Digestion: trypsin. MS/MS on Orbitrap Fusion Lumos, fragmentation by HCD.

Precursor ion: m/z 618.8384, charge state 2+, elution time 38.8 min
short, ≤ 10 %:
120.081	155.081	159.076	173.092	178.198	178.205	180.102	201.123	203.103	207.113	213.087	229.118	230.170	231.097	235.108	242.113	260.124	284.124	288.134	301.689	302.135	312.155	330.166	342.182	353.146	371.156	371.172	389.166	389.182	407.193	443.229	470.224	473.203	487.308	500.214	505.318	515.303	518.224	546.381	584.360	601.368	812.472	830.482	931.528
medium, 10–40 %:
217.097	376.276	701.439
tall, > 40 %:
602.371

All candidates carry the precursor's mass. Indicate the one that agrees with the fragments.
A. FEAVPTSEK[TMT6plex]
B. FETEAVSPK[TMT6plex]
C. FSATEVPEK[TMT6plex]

C (FSATEVPEK[TMT6plex]).

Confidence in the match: 99%
Fragment assignments: imm. F at 120.081; int. AT-H2O at 155.081; int. SA at 159.076; int. AT at 173.092; int. EV-CO at 201.123; int. TE-CO at 203.103; a2 at 207.113; int. TE-H2O at 213.087; b2-H2O at 217.097; int. EV at 229.118; tag ion at 230.170; int. TE at 231.097; b2 at 235.108; int. SAT-H2O at 242.113; int. SAT at 260.124; int. ATE-H2O at 284.124; b3-H2O at 288.134; int. ATE at 302.135; int. TEV-H2O at 312.155; int. TEV at 330.166; y1 at 376.276; int. SATE at 389.166; b4-H2O at 389.182; b4 at 407.193; y2-H2O at 487.308; y2 at 505.318; b5-H2O at 518.224; y3-H2O at 584.360; y3 at 602.371; y4 at 701.439; y5-H2O at 812.472; y5 at 830.482; y6 at 931.528